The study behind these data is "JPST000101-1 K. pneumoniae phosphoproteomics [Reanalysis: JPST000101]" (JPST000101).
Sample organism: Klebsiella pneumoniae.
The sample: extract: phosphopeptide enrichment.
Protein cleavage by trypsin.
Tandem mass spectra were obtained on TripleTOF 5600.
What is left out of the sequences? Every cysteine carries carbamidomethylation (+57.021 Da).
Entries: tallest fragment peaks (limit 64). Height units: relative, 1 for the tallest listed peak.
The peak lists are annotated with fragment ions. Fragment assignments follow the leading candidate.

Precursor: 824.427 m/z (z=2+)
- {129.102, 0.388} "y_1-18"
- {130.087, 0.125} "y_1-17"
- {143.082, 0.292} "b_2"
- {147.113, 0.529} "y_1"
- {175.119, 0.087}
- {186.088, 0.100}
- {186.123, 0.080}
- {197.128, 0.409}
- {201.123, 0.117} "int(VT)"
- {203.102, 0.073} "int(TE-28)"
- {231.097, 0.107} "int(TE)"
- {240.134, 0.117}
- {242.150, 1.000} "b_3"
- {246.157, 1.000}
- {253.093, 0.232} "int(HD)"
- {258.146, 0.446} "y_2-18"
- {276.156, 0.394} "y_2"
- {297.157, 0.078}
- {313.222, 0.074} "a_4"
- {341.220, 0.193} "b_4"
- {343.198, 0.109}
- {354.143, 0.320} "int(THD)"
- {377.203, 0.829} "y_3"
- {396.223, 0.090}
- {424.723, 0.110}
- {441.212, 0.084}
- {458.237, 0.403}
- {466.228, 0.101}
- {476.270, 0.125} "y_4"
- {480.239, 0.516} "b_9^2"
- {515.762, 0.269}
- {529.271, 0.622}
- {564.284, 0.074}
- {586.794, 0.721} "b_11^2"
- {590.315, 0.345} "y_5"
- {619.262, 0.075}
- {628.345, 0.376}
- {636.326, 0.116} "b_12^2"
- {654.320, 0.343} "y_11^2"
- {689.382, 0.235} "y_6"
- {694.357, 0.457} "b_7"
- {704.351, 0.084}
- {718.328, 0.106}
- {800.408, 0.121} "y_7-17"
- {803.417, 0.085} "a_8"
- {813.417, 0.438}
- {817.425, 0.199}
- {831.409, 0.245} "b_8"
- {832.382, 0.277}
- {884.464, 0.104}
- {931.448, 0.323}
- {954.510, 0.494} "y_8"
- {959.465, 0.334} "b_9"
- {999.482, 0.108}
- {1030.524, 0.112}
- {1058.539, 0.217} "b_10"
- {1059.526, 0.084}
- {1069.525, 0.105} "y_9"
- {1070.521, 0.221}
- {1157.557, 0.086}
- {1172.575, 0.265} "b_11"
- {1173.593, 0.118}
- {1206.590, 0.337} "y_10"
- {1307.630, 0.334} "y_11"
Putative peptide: AAVVTHDHQVNVTEK (99%)
Modifications: none
Explained intensity: 62%
Bonds covered: 13 of 14
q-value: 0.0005
Precursor neutral mass: 1646.839 Da